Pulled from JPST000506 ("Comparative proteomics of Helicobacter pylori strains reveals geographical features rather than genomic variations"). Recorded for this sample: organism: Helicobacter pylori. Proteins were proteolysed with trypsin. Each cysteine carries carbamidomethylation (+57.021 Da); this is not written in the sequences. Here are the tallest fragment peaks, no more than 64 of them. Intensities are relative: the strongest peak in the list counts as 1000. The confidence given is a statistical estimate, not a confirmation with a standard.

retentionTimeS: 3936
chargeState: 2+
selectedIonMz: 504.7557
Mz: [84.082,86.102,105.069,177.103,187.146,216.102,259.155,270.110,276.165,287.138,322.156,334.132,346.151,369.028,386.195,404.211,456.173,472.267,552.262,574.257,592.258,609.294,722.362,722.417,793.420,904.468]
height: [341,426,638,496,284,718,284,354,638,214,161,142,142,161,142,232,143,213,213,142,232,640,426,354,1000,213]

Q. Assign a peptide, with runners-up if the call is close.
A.
  SQALGFETR [confident]

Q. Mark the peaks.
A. 276.165 -> y2 +TR, 609.294 -> y5 +GFE, 793.420 -> y7 +AL, 216.102 -> b2 +SQ, 287.138 -> b3 +A, 904.468 -> y8-NH3, 270.110 -> b3-NH3

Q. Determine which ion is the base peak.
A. m/z 793.420: y7, the last 7 residues (ALGFETR), charge 1+.

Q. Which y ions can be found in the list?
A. y2, y5 and y7.